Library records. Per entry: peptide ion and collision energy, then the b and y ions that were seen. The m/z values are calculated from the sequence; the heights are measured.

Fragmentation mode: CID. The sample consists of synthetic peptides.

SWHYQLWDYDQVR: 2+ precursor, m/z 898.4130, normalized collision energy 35
274.187:1.0 [y2]
402.246:9.0 [y3]
411.178:20.0 [b3]
517.273:5.0 [y4]
547.767:1.0 [y8^2+]
574.241:11.0 [b4]
680.336:33.0 [y5]
702.299:16.0 [b5]
761.857:100.0 [y11^2+]
795.363:29.0 [y6]
815.383:29.0 [b6]
854.897:5.0 [y12^2+]
981.442:60.0 [y7]
1001.463:17.0 [b7]
1094.526:37.0 [y8]
1116.490:20.0 [b8]
1222.585:34.0 [y9]
1279.553:5.0 [b9]
1385.648:36.0 [y10]
1394.580:9.0 [b10]
1522.639:4.0 [b11]
1621.707:4.0 [b12]

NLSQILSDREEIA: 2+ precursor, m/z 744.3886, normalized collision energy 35
228.134:2.0 [b2]
443.225:2.0 [b4]
514.280:1.0 [b9^2+]
556.309:8.0 [b5]
578.801:4.0 [b10^2+]
587.309:2.0 [y10^2+]
617.325:7.0 [y5]
630.825:2.0 [y11^2+]
643.323:91.0 [b11^2+]
669.393:11.0 [b6]
687.367:3.0 [y12^2+]
699.865:100.0 [b12^2+]
732.352:4.0 [y6]
756.425:2.0 [b7]
819.384:19.0 [y7]
871.452:2.0 [b8]
932.468:18.0 [y8]
1027.553:5.0 [b9]
1045.552:8.0 [y9]
1156.596:5.0 [b10]
1173.611:4.0 [y10]
1260.643:7.0 [y11]
1285.638:21.0 [b11]

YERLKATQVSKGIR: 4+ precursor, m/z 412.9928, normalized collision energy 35
173.116:2.0 [y3^2+]
175.119:7.0 [y1]
237.163:2.0 [y4^2+]
254.482:1.0 [b6^3+]
263.164:4.0 [y7^3+]
280.679:9.0 [y5^2+]
288.203:4.0 [y2]
293.113:6.0 [b2]
320.526:2.0 [y9^3+]
330.214:3.0 [y6^2+]
330.850:4.0 [b8^3+]
345.224:59.0 [y3]
363.224:5.0 [y10^3+]
381.219:13.0 [b6^2+]
392.884:9.0 [b10^3+]
394.243:24.0 [y7^2+]
400.919:3.0 [y11^3+]
431.743:5.0 [b7^2+]
444.767:23.0 [y8^2+]
449.214:10.0 [b3]
452.953:56.0 [y12^3+]
454.589:3.0 [b12^3+]
473.319:31.0 [y4]
480.285:80.0 [y9^2+]
492.284:4.0 [b13^3+]
495.772:100.0 [b8^2+]
544.333:7.0 [y10^2+]
545.306:15.0 [b9^2+]
560.352:29.0 [y5]
562.298:14.0 [b4]
588.822:5.0 [b10^2+]
652.870:2.0 [b11^2+]
659.420:9.0 [y6]
681.380:2.0 [b12^2+]
690.393:7.0 [b5]
761.430:1.0 [b6]
787.478:2.0 [y7]

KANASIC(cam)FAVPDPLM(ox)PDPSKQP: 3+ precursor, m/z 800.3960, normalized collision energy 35
244.129:1.0 [y2]
314.182:2.0 [b3]
372.224:2.0 [y3]
373.187:2.0 [b7^2+]
384.698:1.0 [y7^2+]
385.219:3.0 [b4]
458.216:4.0 [y8^2+]
459.256:2.0 [y4]
472.251:2.0 [b5]
482.239:9.0 [b9^2+]
514.758:3.0 [y9^2+]
531.774:15.0 [b10^2+]
556.309:9.0 [y5]
563.284:14.0 [y10^2+]
580.300:4.0 [b11^2+]
585.336:5.0 [b6]
620.798:4.0 [y11^2+]
637.814:5.0 [b12^2+]
669.324:100.0 [y12^2+]
671.336:10.0 [y6]
686.340:5.0 [b13^2+]
718.858:16.0 [y13^2+]
742.882:11.0 [b14^2+]
745.366:12.0 [b7]
754.377:12.0 [y14^2+]
768.389:41.0 [y7]
816.400:13.0 [b15^2+]
827.911:5.0 [y15^2+]
892.435:6.0 [b8]
907.926:4.0 [y16^2+]
915.424:10.0 [y8]
922.440:14.0 [b17^2+]
963.472:23.0 [b9]
964.468:14.0 [y17^2+]
1007.984:4.0 [y18^2+]
1014.482:9.0 [b19^2+]
1028.508:4.0 [y9]
1043.503:2.0 [y19^2+]
1062.540:53.0 [b10]
1078.529:58.0 [b20^2+]
1100.524:3.0 [y20^2+]
1125.561:6.0 [y10]
1136.043:5.0 [y21^2+]
1142.559:87.0 [b21^2+]
1159.593:2.0 [b11]
1240.588:2.0 [y11]
1274.620:5.0 [b12]
1337.641:24.0 [y12]
1484.757:2.0 [b14]

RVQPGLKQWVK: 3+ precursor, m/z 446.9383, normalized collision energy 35
147.113:20.0 [y1]
192.621:2.0 [b3^2+]
241.148:5.0 [b4^2+]
246.181:6.0 [y2]
256.177:8.0 [b2]
269.658:6.0 [b5^2+]
280.663:1.0 [y4^2+]
326.200:1.0 [b6^2+]
344.711:10.0 [y5^2+]
384.235:100.0 [b3]
390.248:2.0 [b7^2+]
401.253:8.0 [y6^2+]
429.763:6.0 [y7^2+]
432.261:15.0 [y3]
454.277:7.0 [b8^2+]
478.290:22.0 [y8^2+]
481.288:4.0 [b4]
538.310:53.0 [b5]
542.319:27.0 [y9^2+]
547.317:29.0 [b9^2+]
560.319:21.0 [y4]
591.853:3.0 [y10^2+]
596.851:26.0 [b10^2+]
651.394:64.0 [b6]
688.414:23.0 [y5]
779.489:13.0 [b7]
801.498:6.0 [y6]
858.520:3.0 [y7]
907.547:3.0 [b8]
955.572:5.0 [y8]

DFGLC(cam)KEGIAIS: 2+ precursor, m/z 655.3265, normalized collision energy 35
219.134:5.0 [y2]
263.103:3.0 [b2]
290.171:4.0 [y3]
320.124:8.0 [b3]
433.208:8.0 [b4]
460.277:2.0 [y5]
495.768:1.0 [y9^2+]
510.745:5.0 [b9^2+]
524.279:5.0 [y10^2+]
546.263:47.0 [b10^2+]
589.319:15.0 [y6]
593.239:19.0 [b5]
597.813:3.0 [y11^2+]
602.805:100.0 [b11^2+]
717.414:6.0 [y7]
721.334:4.0 [b6]
850.376:3.0 [b7]
877.445:21.0 [y8]
907.398:2.0 [b8]
990.529:1.0 [y9]
1020.482:22.0 [b9]
1047.550:5.0 [y10]
1091.519:57.0 [b10]